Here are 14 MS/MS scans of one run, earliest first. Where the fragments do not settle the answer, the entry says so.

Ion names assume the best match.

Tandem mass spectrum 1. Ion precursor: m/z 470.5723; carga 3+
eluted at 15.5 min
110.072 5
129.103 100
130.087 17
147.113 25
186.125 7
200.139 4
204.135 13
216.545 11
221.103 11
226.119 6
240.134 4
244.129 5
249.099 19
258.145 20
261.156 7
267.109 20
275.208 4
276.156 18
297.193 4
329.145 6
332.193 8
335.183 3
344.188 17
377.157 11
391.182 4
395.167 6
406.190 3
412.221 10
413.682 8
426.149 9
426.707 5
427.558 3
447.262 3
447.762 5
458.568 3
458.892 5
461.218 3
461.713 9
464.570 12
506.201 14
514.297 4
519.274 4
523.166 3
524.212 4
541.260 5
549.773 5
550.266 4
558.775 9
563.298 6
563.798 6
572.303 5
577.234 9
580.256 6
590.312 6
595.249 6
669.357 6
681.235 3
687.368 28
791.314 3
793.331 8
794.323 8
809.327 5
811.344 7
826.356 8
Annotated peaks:
mz,ion
147.11,y1
276.16,y2
391.18,y3
519.27,y4
590.31,y5
687.37,y6
344.19,y6++
572.30,y10++
427.56,y11+++
267.11,b2
395.17,b3
524.21,b4
595.25,b5
129.10,y1-H2O
130.09,y1-NH3
258.15,y2-H2O
669.36,y6-H2O
335.18,y6-H2O++
563.30,y10-H2O++
563.80,y10-NH3++
249.10,b2-H2O
377.16,b3-H2O
506.20,b4-H2O
577.23,b5-H2O
558.78,b10-H2O++
464.57,p-H2O+++
200.14,int. AK
244.13,int. KD
297.19,int. AKP
329.15,int. QEA
412.22,int. PAKD
541.26,int. PAKDE
110.07,H immonium
Top candidate: EHQEAKPAKDEK
ID confidence: near certain, 99%
Other contenders: none found
Measured neutral mass: 1408.695 Da

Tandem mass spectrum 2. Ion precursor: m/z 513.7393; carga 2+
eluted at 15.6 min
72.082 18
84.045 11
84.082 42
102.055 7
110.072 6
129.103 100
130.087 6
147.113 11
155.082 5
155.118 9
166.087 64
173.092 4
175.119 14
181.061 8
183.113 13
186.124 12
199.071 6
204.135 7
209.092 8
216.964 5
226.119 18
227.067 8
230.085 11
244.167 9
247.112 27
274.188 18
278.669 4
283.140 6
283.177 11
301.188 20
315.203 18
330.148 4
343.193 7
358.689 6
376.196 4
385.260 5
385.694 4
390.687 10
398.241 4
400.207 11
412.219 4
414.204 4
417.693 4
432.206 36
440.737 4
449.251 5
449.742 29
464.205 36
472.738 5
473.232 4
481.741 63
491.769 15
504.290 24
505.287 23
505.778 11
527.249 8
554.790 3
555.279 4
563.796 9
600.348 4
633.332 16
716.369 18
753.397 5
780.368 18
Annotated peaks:
mz,ion
147.11,y1
504.29,y5
633.33,y6
780.37,y7
390.69,y7++
464.21,y8++
247.11,b2
129.10,y1-H2O
130.09,y1-NH3
716.37,y7-CH4SO
358.69,y7-CH4SO++
432.21,y8-CH4SO++
183.11,b2-CH4SO
330.15,b3-CH4SO
481.74,p-CH4SO++
72.08,V immonium
84.05,E-H2O immonium
84.08,K-NH3 immonium
102.06,E immonium
Top candidate: VM[+15.9949]M[+15.9949]EGGRSK
ID confidence: near certain, 99%
Other contenders: none found
Measured neutral mass: 1025.464 Da

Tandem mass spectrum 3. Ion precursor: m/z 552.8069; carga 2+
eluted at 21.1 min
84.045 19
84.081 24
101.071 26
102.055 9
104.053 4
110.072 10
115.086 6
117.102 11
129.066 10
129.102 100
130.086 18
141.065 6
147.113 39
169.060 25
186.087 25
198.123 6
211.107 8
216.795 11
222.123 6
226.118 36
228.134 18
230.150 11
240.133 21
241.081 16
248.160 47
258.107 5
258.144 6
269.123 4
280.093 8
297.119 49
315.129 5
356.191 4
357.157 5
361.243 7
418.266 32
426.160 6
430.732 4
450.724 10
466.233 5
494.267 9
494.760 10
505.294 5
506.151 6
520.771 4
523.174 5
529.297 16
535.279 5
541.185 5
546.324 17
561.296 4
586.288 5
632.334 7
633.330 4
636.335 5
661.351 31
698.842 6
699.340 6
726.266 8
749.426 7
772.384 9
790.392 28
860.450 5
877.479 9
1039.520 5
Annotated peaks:
mz,ion
147.11,y1
505.29,y4
636.34,y5
749.43,y6
877.48,y7
228.13,b2
356.19,b3
129.10,y1-H2O
130.09,y1-NH3
258.14,y2-H2O
860.45,y7-NH3
430.73,y7-NH3++
494.27,y8-H2O++
494.76,y8-NH3++
211.11,b2-NH3
84.05,E-H2O immonium
84.08,K-NH3 immonium
101.07,Q immonium
102.06,E immonium
104.05,M immonium
Top candidate: VQQLMTKEK
ID confidence: near certain, 99%
Other contenders: none found
Measured neutral mass: 1103.599 Da

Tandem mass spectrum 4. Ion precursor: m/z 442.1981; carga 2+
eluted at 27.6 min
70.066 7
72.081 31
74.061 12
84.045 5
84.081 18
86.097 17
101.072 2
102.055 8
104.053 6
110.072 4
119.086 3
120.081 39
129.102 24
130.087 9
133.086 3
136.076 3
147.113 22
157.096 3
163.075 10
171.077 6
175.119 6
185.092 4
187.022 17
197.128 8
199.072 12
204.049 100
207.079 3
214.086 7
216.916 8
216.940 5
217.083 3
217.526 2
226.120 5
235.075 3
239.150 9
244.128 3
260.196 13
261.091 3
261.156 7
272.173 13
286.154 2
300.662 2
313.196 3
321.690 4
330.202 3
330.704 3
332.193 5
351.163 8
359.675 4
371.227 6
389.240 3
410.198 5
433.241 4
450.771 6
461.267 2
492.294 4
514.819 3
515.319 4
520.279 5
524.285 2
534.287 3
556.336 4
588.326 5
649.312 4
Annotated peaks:
mz,ion
147.11,y1
260.20,y2
389.24,y3
520.28,y4
235.08,b2
129.10,y1-H2O
130.09,y1-NH3
371.23,y3-H2O
359.68,y6-H2O++
171.08,b2-CH4SO
207.08,a2
410.20,p-CH4SO++
84.05,E-H2O immonium
84.08,K-NH3 immonium
86.10,L/I immonium
102.06,E immonium
104.05,M immonium
Top candidate: M[+15.9949]SEMELK
ID confidence: near certain, 99%
Other contenders: none found
Measured neutral mass: 882.382 Da
Likely interfering peptide: VGRFQVTTTANK/3 at m/z 441.25, with b2 157.10, y2 261.16, b3 313.20, y3 332.19, y4 433.24, y5 534.29, b5 588.33

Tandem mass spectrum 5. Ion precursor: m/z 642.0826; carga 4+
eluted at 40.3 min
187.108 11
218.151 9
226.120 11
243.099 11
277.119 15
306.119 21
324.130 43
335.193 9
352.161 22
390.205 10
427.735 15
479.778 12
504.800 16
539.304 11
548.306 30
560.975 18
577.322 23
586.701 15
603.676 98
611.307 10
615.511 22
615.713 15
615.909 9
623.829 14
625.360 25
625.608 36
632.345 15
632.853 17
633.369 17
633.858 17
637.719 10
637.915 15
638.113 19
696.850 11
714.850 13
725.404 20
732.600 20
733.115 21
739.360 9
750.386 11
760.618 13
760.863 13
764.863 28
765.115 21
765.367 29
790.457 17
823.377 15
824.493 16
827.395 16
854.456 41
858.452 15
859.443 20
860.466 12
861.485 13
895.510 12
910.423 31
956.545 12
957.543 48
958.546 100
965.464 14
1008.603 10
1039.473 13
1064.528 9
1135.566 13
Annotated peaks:
mz,ion
854.46,y7
427.74,y7++
352.16,b3
277.12,y2-NH3
790.46,y7-CH4SO
827.40,b7-H2O
187.11,a2
Top candidate: DVHMPKHPELADKNVPNLHVM[+15.9949]K
ID confidence: toss-up, 60%
Other contenders: none found
Measured neutral mass: 2564.301 Da

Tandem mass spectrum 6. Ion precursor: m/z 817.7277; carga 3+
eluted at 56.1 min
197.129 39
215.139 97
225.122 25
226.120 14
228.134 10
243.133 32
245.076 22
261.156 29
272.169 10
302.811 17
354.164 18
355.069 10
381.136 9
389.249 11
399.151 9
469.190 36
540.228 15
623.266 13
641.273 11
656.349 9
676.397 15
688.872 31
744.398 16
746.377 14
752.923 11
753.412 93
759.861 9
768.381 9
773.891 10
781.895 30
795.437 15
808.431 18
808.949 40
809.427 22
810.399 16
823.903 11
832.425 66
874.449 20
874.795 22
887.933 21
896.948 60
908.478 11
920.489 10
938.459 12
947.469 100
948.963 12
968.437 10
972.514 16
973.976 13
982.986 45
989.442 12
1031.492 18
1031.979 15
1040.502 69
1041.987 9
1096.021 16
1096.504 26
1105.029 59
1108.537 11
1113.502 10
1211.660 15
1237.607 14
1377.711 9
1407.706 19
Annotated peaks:
mz,ion
261.16,y2
389.25,y3
676.40,y6
688.87,y12++
746.38,y13++
781.90,y14++
832.43,y15++
896.95,y16++
947.47,y17++
982.99,y18++
1040.50,y19++
1105.03,y20++
243.13,b2
1031.98,b19++
1096.02,b20++
823.90,y15-NH3++
887.93,y16-H2O++
938.46,y17-H2O++
973.98,y18-H2O++
1031.49,y19-H2O++
1096.50,y20-NH3++
225.12,b2-H2O
354.16,b3-H2O
469.19,b4-H2O
540.23,b5-H2O
641.27,b6-H2O
215.14,a2
245.08,int. ED
Top candidate: ELEDATETADAMNREVSSLKNK
ID confidence: near certain, 99%
Other contenders: none found
Measured neutral mass: 2450.161 Da

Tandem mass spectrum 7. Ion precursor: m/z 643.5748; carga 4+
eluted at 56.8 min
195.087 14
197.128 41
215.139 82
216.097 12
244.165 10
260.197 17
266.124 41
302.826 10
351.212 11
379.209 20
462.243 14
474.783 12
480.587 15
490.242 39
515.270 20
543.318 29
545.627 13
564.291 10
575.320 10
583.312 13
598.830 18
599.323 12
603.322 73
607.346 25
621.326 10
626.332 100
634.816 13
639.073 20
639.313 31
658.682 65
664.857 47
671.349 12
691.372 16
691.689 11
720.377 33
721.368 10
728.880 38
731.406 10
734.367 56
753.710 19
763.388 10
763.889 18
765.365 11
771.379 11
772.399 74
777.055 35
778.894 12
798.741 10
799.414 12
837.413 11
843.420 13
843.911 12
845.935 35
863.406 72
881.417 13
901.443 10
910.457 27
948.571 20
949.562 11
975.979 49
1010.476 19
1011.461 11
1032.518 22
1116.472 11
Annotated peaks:
mz,ion
260.20,y2
948.57,y8
474.78,y8++
543.32,y9++
607.35,y10++
664.86,y11++
728.88,y12++
772.40,y13++
515.27,y13+++
845.94,y14++
564.29,y14+++
910.46,y15++
975.98,y16++
1032.52,y17++
734.37,y18+++
777.06,y20+++
621.33,b6
881.42,b8
598.83,y10-NH3++
720.38,y12-NH3++
763.39,y13-H2O++
763.89,y13-NH3++
837.41,y14-NH3++
901.44,y15-H2O++
490.24,b5-H2O
603.32,b6-H2O
863.41,b8-H2O
1010.48,b9-H2O
215.14,a2
639.07,p-H2O++++
639.31,p-NH3++++
195.09,int. GH
216.10,int. SQ
266.12,int. QH
379.21,int. IAGH
Top candidate: EIAGHIMEFSQDQHGSRFIQLK
ID confidence: near certain, 99%
Other contenders: none found
Measured neutral mass: 2570.270 Da

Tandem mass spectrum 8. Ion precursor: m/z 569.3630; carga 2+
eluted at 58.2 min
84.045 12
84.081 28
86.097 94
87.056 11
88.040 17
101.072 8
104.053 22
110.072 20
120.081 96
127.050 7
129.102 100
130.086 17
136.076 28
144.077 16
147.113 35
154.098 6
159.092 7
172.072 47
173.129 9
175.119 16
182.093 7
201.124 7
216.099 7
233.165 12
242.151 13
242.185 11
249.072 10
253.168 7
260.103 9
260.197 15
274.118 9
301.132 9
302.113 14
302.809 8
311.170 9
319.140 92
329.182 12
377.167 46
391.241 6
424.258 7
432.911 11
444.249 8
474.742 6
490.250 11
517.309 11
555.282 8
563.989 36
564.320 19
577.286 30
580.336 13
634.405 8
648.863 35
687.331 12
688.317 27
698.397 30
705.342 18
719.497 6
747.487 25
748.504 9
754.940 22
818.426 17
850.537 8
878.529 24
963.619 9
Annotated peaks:
mz,ion
147.11,y1
260.20,y2
391.24,y3
634.41,b6
747.49,b7
878.53,b8
129.10,y1-H2O
130.09,y1-NH3
242.19,y2-H2O
253.17,b2-NH3
719.50,a7
850.54,a8
84.08,K-NH3 immonium
86.10,L/I immonium
104.05,M immonium
Top candidate: IRLPPGIMIK
ID confidence: very likely, 90%
Other contenders: none found
Measured neutral mass: 1136.711 Da

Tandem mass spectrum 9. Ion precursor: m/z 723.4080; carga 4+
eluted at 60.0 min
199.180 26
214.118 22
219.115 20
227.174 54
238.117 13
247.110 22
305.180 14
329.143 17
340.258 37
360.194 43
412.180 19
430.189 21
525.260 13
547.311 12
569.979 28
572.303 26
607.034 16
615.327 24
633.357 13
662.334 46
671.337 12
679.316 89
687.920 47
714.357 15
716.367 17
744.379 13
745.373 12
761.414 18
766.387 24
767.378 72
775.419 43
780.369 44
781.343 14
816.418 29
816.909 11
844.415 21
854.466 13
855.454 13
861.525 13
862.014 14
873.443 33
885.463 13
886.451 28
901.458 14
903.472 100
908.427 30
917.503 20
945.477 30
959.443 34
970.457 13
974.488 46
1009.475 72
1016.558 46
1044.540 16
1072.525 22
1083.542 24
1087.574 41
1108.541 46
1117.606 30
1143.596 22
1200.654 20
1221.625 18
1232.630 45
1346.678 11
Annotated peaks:
mz,ion
687.92,y12++
861.53,y15++
607.03,y16+++
844.42,b8
959.44,b9
1072.53,b10
901.46,b17++
671.34,b19+++
816.42,a8
Top candidate: MISGRPAMDIPPIHPGMIPPKPLIRR
ID confidence: very likely, 90%
Other contenders: none found
Measured neutral mass: 2889.603 Da
Likely interfering peptide: VNDTIQIDLETGK/2 at m/z 723.38, with b2 214.12, y3 305.18, b3 329.14, b4 430.19, y5 547.31, y6 662.33, y7 775.42, y8 903.47, y9 1016.56, y10 1117.61, y11 1232.63, y12 1346.68

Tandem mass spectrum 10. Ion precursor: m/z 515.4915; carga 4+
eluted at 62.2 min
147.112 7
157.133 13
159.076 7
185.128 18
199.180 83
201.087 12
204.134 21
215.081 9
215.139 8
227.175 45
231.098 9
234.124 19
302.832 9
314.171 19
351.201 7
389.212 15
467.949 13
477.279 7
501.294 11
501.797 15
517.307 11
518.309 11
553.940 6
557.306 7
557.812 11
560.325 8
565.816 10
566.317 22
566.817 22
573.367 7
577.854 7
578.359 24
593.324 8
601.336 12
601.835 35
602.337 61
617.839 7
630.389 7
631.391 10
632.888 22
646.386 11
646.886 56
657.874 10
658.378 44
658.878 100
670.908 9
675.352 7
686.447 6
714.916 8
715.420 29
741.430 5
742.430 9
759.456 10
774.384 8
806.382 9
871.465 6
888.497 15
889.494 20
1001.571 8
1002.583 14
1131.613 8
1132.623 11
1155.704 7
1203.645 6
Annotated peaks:
mz,ion
147.11,y1
204.13,y2
351.20,y3
593.32,y5
560.33,y9++
617.84,y10++
675.35,y11++
806.38,y13++
774.38,y13-CH4SO++
234.12,a2
Top candidate: NFGEDM[+15.9949]DDERLKELFGK
ID confidence: very likely, 90%
Other contenders: none found
Measured neutral mass: 2057.937 Da

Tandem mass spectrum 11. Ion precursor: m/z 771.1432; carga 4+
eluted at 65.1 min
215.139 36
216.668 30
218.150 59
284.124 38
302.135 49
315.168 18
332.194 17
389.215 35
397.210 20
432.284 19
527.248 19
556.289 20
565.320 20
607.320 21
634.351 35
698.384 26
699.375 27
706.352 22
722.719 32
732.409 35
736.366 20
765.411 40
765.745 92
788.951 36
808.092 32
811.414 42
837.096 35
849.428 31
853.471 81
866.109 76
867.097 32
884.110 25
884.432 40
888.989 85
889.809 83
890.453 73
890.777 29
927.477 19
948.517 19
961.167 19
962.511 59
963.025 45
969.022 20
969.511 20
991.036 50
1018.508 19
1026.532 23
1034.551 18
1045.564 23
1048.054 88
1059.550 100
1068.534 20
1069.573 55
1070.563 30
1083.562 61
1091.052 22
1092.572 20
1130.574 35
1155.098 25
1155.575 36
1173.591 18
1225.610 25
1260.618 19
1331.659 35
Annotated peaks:
mz,ion
218.15,y2
432.28,y4
565.32,y10++
969.02,y17++
1026.53,y18++
1091.05,y19++
1155.10,y20++
808.09,y21+++
837.10,y22+++
866.11,y23+++
927.48,y25+++
961.17,y26+++
302.14,b3
884.11,b24+++
284.12,b3-H2O
397.21,b4-H2O
884.43,b9-NH3
Top candidate: AETLASSLQEDLAHTRNDANRLQDTIAK
ID confidence: very likely, 90%
Other contenders: none found
Measured neutral mass: 3080.544 Da
Likely interfering peptide: GGAVRDRLLQSNPVLEAFGNAK/3 at m/z 771.42, with y3 332.19, y4 389.22, b6 556.29, y6 607.32, y7 736.37, y9 948.52, y10 1045.56

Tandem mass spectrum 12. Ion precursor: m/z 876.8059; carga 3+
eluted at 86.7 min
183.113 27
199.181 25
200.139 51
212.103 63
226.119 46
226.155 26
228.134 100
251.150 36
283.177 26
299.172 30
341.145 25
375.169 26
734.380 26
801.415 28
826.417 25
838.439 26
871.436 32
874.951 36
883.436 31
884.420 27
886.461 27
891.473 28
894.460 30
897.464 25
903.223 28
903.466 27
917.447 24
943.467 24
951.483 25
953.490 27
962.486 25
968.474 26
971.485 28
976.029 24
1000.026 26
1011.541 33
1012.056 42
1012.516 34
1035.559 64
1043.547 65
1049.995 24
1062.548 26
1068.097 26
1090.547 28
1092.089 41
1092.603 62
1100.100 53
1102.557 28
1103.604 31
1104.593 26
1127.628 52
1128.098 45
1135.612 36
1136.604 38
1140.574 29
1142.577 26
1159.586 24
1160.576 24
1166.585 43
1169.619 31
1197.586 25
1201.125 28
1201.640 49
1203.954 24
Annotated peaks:
mz,ion
897.46,y7
1012.52,y8
894.46,y14++
1043.55,y17++
1100.10,y18++
1135.61,y19++
1201.13,y20++
228.13,b3
1068.10,y18-CH4SO++
1103.60,y19-CH4SO++
1102.56,b20-H2O++
200.14,a3
Top candidate: AGVMALANLLQIQRHDDYLVM[+15.9949]LK
ID confidence: likely, 75%
Other contenders: AGVM[+15.9949]ALANLLQIQRHDDYLVMLK [long shot, 10%]
The site of the modification is ambiguous.
Measured neutral mass: 2627.396 Da

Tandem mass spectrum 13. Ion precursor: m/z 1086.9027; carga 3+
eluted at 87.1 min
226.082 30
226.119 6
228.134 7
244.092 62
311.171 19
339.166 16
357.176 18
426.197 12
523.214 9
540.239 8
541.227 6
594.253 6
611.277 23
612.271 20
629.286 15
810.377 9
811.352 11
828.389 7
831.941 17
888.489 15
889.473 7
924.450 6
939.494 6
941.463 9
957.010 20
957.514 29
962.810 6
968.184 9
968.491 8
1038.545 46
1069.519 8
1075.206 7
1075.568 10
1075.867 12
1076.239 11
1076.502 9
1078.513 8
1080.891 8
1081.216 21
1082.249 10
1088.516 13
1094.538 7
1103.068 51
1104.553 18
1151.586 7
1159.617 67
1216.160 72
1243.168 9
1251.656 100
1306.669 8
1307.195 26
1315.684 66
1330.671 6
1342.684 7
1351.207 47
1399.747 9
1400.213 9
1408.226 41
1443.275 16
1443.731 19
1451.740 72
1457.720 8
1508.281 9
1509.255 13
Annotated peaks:
mz,ion
831.94,y13++
888.49,y14++
957.01,y15++
1038.55,y16++
1103.07,y17++
1159.62,y18++
1216.16,y19++
1251.66,y20++
1315.68,y21++
1351.21,y22++
1408.23,y23++
1451.74,y24++
1508.28,y25++
244.09,b2
357.18,b3
629.29,b6
828.39,b8
941.46,b9
1094.54,y17-NH3++
1243.17,y20-NH3++
1306.67,y21-H2O++
1307.20,y21-NH3++
1342.68,y22-NH3++
1399.75,y23-NH3++
226.08,b2-H2O
339.17,b3-H2O
426.20,b4-H2O
540.24,b5-H2O
541.23,b5-NH3
611.28,b6-H2O
612.27,b6-NH3
810.38,b8-H2O
811.35,b8-NH3
924.45,b9-NH3
1080.89,p-H2O+++
1081.22,p-NH3+++
228.13,int. NI
957.51,y15++ M+1
Top candidate: ENISNAQALLEYHLSYLQEVEQLRLER
ID confidence: very likely, 90%
Other contenders: none found
Measured neutral mass: 3257.686 Da

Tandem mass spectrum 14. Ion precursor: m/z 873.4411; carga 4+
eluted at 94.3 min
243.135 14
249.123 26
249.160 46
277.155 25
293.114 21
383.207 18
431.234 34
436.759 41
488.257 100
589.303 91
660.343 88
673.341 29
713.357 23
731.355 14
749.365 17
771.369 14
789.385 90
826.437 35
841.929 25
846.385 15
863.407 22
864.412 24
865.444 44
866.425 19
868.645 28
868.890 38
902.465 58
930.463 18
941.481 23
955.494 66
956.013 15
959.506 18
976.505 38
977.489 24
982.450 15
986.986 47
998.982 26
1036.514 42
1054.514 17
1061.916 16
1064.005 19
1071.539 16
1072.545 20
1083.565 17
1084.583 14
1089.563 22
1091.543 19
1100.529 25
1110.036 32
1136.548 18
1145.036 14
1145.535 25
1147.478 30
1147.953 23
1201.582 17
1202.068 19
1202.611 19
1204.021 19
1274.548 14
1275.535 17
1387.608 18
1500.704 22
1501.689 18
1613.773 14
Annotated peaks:
mz,ion
431.23,y5
488.26,y6
589.30,y7
660.34,y8
789.39,y9
902.47,y10
841.93,y18++
998.98,y21++
1145.04,y23++
1201.58,y24++
277.16,b2
749.37,b6
863.41,b7
976.51,b8
1089.56,b9
771.37,y9-H2O
1054.51,y22-H2O++
1136.55,y23-NH3++
731.36,b6-H2O
846.39,b7-NH3
1072.55,b9-NH3
249.16,a2
243.14,int. LE
293.11,int. YE
864.41,b7 M+1
1145.54,y23++ M+1
Top candidate: IYEETLNILLYEAQDGRGPDNALLEATGGAAGR
ID confidence: very likely, 90%
Other contenders: none found
Measured neutral mass: 3489.735 Da

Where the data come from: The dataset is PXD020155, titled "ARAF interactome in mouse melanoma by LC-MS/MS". Sample origin: Mus musculus. Conditions of this sample: strain: NRAS-mutated mouse melanoma cells; material: cultured melanoma cells; medium: HAM F-12 with 10% fetal bovine serum; extract: anti-ARAF immunoprecipitation, on-bead tryptic digest. Proteins were proteolysed with trypsin. Fragment spectra were generated by HCD and measured on Q Exactive HF-X.